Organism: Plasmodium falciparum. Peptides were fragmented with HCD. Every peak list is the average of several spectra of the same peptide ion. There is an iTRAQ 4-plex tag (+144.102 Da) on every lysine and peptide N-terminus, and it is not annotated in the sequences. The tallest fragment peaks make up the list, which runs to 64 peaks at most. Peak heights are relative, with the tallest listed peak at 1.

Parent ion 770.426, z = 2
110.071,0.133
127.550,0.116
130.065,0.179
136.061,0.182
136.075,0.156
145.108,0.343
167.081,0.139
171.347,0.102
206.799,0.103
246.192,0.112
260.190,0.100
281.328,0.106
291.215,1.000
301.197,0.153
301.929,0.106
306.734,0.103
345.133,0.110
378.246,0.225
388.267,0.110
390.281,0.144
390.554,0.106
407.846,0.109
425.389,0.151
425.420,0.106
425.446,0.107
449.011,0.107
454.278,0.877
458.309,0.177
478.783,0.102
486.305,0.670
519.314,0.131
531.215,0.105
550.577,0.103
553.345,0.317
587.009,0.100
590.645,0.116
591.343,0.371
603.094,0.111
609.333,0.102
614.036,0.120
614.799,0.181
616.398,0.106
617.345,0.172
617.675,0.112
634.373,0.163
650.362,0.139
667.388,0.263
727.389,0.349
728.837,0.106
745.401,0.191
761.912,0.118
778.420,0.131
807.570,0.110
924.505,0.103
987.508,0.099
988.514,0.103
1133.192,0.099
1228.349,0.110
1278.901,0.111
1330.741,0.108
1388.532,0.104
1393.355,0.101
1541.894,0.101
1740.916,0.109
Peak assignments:
mz,ion
291.215,y1
454.278,y2
553.345,y3
667.388,y4
486.305,b3
617.345,b4
745.401,b5
987.508,b7
650.362,y4-17
778.420,y5-17
727.389,b5-18
458.309,a3
761.912,prec-17(2+)
136.075,imm Y
145.108,cleaved tag
988.514,b7 iso1
Candidate sequences:
1) IVEMQQNVYK: 99%
Monoisotopic mass: 1538.8370 Da | Share of listed intensity explained: 46% | Bond coverage: 7 of 9